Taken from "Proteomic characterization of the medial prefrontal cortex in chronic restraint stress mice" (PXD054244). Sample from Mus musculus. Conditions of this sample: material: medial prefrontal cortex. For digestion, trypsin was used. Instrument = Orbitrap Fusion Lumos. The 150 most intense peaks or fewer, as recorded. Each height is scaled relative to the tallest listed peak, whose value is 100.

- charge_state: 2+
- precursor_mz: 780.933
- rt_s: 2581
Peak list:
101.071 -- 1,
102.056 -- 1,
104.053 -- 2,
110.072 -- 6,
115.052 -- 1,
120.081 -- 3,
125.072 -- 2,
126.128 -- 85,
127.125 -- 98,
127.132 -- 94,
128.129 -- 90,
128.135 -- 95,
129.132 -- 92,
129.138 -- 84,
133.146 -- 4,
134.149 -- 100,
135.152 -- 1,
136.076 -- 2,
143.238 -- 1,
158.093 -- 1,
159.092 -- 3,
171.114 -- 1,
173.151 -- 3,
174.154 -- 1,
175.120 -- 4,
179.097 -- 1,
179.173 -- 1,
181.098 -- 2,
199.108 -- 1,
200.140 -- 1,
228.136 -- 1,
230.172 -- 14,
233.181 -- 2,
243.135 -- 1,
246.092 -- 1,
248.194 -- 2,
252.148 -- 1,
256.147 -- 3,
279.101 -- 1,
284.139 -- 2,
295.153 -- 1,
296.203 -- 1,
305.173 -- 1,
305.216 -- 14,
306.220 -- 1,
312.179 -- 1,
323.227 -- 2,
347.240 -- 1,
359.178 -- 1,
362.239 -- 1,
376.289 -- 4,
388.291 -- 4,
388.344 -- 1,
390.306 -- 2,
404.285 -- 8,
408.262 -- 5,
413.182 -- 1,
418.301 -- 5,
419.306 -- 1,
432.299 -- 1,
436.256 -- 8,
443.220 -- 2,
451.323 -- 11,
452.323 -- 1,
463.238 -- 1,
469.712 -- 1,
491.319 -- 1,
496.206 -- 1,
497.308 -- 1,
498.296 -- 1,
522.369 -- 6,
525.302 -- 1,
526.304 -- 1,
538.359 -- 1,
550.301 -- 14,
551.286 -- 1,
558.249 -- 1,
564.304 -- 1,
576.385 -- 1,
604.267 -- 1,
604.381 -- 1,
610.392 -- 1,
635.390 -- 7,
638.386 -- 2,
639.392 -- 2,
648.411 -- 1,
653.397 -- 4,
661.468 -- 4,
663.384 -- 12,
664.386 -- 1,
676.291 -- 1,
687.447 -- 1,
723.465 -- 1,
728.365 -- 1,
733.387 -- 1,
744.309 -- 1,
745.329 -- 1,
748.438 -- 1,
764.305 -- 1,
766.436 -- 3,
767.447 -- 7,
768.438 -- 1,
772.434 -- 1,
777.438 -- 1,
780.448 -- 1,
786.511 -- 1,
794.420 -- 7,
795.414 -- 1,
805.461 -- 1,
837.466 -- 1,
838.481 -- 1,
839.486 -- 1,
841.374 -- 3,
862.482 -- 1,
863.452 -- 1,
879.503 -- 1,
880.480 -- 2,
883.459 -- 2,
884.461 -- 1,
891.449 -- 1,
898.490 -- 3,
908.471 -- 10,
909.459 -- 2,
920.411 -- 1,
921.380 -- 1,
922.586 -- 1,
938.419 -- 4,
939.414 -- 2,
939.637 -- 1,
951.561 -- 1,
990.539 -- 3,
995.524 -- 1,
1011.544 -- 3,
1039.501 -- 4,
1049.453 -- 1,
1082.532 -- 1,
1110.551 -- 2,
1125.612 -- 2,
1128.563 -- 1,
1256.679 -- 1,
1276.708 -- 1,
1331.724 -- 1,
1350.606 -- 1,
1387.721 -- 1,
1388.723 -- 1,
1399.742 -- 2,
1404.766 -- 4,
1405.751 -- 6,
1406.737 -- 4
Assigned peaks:
104.053 M immonium
126.128 tag reporter
127.125 tag reporter
127.132 tag reporter
128.129 tag reporter
128.135 tag reporter
129.132 tag reporter
129.138 tag reporter
133.146 tag reporter
134.149 tag reporter
135.152 tag reporter
305.216 tag ion
306.220 tag ion isotope
359.178 internal NLM
408.262 a1
436.256 b1
451.323 y1
452.323 y1 isotope
550.301 b2
635.390 a3
653.397 y3
663.384 b3
664.386 b3 isotope
766.436 a4
767.447 y4
794.420 b4
880.480 a5
891.449 b5-NH3
898.490 y5
908.471 b5
1039.501 b6
1110.551 b7
1125.612 y7
Ranking:
1) [TMTpro]-MNLMNMAK[TMTpro] - 0.99
Modifications: a TMTpro tag on the N-terminus and a TMTpro tag on K8 | Monoisotopic mass: 1559.8483 Da | Explained intensity: 82% | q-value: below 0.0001 | Neutral mass: 1559.851 Da
Probably mixed in: [TMTpro]-LWGSGGQPWEPPADDMHR, charge 3, m/z 780.71; its peaks: y1 175.120, y2 312.179, y3 443.220, y4 558.249, b2 604.381, y6 744.309, b4 748.438, b5 805.461, b6 862.482, y8 938.419, b7 990.539